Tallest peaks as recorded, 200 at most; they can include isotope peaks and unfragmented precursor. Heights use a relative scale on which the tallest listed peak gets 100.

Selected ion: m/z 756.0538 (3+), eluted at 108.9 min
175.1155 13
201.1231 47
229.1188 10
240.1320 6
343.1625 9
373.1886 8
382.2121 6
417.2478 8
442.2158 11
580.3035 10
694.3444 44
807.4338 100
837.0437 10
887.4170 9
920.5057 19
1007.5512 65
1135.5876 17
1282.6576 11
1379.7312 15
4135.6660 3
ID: DIGGVC(+57.02)VVSPFQSILNYELR
Estimated probability: 99%
PTMs: carbamidomethylation on C6
Molecular formula: C101H160N26O31S
Monoisotopic mass: 2265.1464 Da
Share of listed intensity explained: 90%
From protein: Epoxide hydrolase (SMACR_05556, A0A8S8ZTN8)
Location: 56-75
Order not shown by the fragments: D1-I2, V5-S9, E18-L19
Fragment assignments: 175.12 (y1), 417.25 (y3), 580.30 (y4), 694.34 (y5), 807.43 (y6), 920.51 (y7), 1007.55 (y8), 1135.59 (y9), 1282.66 (y10), 1379.73 (y11), 229.12 (b2), 343.16 (b4), 887.42 (b9), 201.12 (a2)

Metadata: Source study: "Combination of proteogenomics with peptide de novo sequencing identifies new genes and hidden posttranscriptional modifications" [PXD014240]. The sample derives from Sordaria macrospora. Conditions of this sample: strain: R19027 (wild type); genotype: wild type; genome: PRJNA391581; material: mycelium; time: 7 days; medium: BMM liquid medium; method: trypsin digestion, pH 8. The digestion used trypsin.